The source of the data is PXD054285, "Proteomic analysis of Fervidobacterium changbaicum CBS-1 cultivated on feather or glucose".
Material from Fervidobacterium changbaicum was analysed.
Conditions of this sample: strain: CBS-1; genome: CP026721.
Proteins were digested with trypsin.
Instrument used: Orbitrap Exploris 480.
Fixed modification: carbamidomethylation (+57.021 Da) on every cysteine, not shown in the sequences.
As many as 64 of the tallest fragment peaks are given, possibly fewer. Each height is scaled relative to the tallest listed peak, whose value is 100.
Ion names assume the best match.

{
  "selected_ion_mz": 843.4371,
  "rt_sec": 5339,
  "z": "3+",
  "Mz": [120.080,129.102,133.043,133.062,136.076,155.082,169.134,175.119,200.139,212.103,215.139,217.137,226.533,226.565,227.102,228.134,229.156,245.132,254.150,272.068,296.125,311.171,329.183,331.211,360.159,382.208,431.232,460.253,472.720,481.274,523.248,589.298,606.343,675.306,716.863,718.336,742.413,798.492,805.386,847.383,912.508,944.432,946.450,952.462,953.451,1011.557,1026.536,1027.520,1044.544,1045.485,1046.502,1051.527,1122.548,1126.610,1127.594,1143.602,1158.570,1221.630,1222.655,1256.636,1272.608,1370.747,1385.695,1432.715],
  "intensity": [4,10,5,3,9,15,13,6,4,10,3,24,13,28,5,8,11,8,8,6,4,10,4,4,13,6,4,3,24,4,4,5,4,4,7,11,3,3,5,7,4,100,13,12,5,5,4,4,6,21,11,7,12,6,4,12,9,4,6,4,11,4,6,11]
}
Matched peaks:
- y1, 175.119
- y3, 331.211
- y4, 460.253
- y5, 589.298
- y6, 718.336
- y7, 847.383
- y8, 944.432
- y8^2, 472.720
- y9, 1045.485
- y9^2, 523.248
- y10, 1158.570
- y11, 1272.608
- y12, 1385.695
- b2, 245.132
- b3, 360.159
- b6, 675.306
- b9, 1044.544
- b10, 1143.602
- b12, 1370.747
- b13^2, 742.413
- b9-H2O, 1026.536
- b9-NH3, 1027.520
- a2, 217.137
- QV-CO internal, 200.139
- TL internal, 215.139
- PE internal, 227.102
- QV internal, 228.134
- NLT-H2O internal, 311.171
- NLT internal, 329.183
Matches:
1) IMDVDTLKQVINLTPEEEEGVR: high, 99%
Theoretical neutral mass: 2527.2840 Da; Mass error: +2.2 ppm; Matched intensity: 54%; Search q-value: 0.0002; Taxon: Fervidobacterium changbaicum; Precursor neutral mass: 2527.289 Da